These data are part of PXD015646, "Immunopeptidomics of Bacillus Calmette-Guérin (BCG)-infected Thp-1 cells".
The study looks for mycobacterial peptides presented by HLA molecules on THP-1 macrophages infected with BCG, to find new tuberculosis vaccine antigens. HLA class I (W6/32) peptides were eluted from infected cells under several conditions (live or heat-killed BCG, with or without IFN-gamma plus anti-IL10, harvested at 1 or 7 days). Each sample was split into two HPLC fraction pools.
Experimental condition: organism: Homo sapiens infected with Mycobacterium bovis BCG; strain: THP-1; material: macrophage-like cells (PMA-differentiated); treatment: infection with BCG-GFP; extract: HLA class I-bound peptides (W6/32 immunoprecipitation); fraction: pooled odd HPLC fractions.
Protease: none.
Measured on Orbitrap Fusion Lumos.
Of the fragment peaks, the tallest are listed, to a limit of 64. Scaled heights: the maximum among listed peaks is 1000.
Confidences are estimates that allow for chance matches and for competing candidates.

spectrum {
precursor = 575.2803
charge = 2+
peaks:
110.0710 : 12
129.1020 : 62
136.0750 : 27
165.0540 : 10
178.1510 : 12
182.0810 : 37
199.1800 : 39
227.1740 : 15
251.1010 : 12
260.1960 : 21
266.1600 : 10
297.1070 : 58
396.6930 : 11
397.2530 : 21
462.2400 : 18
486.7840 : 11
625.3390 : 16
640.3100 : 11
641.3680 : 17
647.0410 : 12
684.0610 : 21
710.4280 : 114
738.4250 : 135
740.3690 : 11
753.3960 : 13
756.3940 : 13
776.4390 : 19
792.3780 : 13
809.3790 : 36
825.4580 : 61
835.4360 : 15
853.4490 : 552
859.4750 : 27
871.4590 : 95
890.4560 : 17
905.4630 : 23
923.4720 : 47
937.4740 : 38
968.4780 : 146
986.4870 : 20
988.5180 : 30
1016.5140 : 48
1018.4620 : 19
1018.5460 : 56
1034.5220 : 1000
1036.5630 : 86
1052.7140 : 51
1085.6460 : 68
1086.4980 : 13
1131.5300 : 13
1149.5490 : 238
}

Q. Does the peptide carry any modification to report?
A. The answer is no.

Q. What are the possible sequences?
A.
  DPKREGGIDY	0.99

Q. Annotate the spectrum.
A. {"imm. Y": 136.0750, "y1": 182.0810, "y2": 297.1070, "int. PKREGG": 625.3390, "b7": 740.3690, "y7": 809.3790, "a8": 825.4580, "b8-H2O": 835.4360, "b8": 853.4490, "y8": 937.4740, "b9": 968.4780, "y9-H2O": 1016.5140, "y9": 1034.5220, "prec": 1149.5490}

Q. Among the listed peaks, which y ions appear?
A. y1, y2, y7, y8 and y9.

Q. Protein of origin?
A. Cyclin-dependent kinase 13 (CDK13, Q14004, Homo sapiens), residues 1314 to 1323.

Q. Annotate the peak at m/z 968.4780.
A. Peak at m/z 968.4780, assigned b9: the first 9 residues (DPKREGGID), charge 1+.

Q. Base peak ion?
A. The ion at m/z 1034.5220 is y9, corresponding to the last 9 residues (PKREGGIDY), charge 1+.